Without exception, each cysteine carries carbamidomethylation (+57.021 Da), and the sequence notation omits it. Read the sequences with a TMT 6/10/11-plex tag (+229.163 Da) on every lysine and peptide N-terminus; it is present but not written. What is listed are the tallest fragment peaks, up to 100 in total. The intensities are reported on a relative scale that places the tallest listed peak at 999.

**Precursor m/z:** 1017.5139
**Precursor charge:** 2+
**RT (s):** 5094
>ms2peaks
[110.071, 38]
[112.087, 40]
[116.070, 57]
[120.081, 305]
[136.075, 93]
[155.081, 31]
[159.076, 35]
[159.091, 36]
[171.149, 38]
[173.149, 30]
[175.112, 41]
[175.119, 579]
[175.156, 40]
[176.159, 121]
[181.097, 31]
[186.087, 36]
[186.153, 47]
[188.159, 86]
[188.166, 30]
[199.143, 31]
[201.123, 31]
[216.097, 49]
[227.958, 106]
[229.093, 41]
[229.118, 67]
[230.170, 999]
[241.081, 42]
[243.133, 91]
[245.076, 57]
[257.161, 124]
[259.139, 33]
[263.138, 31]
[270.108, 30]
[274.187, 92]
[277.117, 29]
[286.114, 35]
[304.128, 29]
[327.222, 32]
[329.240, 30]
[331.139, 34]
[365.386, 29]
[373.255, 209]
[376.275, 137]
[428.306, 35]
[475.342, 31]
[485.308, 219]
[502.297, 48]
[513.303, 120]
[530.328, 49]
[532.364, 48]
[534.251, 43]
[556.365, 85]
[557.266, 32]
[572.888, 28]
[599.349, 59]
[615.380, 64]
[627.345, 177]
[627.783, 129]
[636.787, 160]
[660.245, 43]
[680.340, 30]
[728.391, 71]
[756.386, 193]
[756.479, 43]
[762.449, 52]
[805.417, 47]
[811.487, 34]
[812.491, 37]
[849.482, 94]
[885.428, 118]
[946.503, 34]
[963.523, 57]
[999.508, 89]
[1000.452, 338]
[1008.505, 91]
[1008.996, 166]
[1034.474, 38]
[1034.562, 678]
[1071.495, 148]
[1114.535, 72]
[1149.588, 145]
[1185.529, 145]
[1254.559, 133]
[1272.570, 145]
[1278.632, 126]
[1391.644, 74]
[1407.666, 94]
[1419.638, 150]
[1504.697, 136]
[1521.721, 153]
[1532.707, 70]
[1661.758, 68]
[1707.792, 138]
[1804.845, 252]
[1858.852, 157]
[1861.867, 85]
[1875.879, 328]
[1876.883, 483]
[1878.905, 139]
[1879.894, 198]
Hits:
  PWNEEDANSFLEVVR	99%
Modified residues: only the fixed ones; Chemical formula: C88[13C]4H137N22[15N]O29; Monoisotopic mass: 2033.0057 Da; Matched intensity: 64%; Cleavages seen: 14 of 14; Species: Drosophila melanogaster; Neutral mass: 2033.013 Da; Residues the ladder does not order: none
Fragment matches: [(112.087, "Imm-R-NH3"), (120.081, "Imm-F"), (159.091, "Imm-W"), (171.149, "int. VV-CO"), (175.119, "y1"), (186.087, "int. AN"), (199.143, "int. VV"), (201.123, "int. EV-CO"), (229.118, "int. EV"), (230.170, "tag ion"), (243.133, "int. LE"), (245.076, "int. ED"), (257.161, "y2-NH3"), (274.187, "y2"), (327.222, "b1"), (373.255, "y3"), (485.308, "a2"), (502.297, "y4"), (513.303, "b2"), (599.349, "a3"), (615.380, "y5"), (627.345, "b3"), (728.391, "a4"), (756.386, "b4"), (762.449, "y6"), (849.482, "y7"), (885.428, "b5"), (946.503, "y8-NH3"), (963.523, "y8"), (1000.452, "b6"), (1008.505, "precursor-H2O^2+"), (1008.996, "precursor-NH3^2+"), (1034.562, "y9"), (1071.495, "b7"), (1149.588, "y10"), (1185.529, "b8"), (1254.559, "b9-H2O"), (1272.570, "b9"), (1278.632, "y11"), (1391.644, "a10"), (1407.666, "y12"), (1419.638, "b10"), (1504.697, "y13-NH3"), (1521.721, "y13"), (1532.707, "b11"), (1661.758, "b12"), (1707.792, "y14")]

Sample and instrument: The material is from Drosophila melanogaster. The enzyme used for digestion was trypsin. The instrument was Orbitrap Fusion, and the fragmentation method was HCD.